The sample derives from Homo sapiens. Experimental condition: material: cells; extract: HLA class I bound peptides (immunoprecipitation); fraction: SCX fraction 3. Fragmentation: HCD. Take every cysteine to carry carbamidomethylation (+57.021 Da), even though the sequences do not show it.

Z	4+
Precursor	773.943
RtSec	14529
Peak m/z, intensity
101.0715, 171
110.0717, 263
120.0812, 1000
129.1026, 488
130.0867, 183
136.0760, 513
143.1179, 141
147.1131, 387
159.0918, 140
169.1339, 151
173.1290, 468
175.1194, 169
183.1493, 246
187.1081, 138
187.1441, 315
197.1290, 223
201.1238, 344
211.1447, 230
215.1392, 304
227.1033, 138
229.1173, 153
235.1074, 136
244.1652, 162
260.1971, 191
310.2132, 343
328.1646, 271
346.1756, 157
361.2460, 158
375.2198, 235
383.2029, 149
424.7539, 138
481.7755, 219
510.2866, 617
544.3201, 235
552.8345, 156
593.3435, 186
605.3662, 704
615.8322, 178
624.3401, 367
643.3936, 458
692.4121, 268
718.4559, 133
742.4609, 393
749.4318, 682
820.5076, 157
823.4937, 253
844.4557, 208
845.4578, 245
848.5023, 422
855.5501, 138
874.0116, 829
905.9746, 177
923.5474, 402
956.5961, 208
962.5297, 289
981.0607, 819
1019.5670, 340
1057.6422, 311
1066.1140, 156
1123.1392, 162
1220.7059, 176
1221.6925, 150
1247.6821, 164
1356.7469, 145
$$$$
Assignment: PERPLVGVNGLDVTSLRPFDLVIPFTIK 99%
Modified residues: none; Chemical formula: C144H234N36O39; Source protein: Filamin-A (FLNA, P21333); Organism: Homo sapiens
Ions assigned: 120.0812 = immonium F, 874.0116 = y15^2, 981.0607 = y17^2, 605.3662 = y5, 749.4318 = b7, 510.2866 = b10^2, 129.1026 = y1-H2O, 173.1290 = internal VT-CO, 848.5023 = b8, 923.5474 = y16^2, 147.1131 = y1, 624.3401 = b12^2, 201.1238 = internal VT, 310.2132 = internal PLV, 1019.5670 = b10, 328.1646 = internal GVNG, 692.4121 = b6, 823.4937 = y14^2, 183.1493 = internal PL-CO, 375.2198 = b7^2, 211.1447 = internal PL, 481.7755 = b9^2, 260.1971 = y2, 593.3435 = b5, 130.0867 = y1-NH3, 615.8322 = b12-NH3^2, 1247.6821 = b12, 1123.1392 = y20^2, 361.2460 = y3, 346.1756 = internal PFT, 820.5076 = a8, 1066.1140 = y19^2, 229.1173 = internal LD, 383.2029 = b3, 424.7539 = b8^2, 227.1033 = b2, 718.4559 = y6
Likely co-fragmented peptide: LTIYTTLVGLLNAR, 2+, precursor 774.46. Ions: 175.1194 = y1, 215.1392 = b2, 643.3936 = y6, 742.4609 = y7, 956.5961 = y9, 1057.6422 = y10, 1220.7059 = y11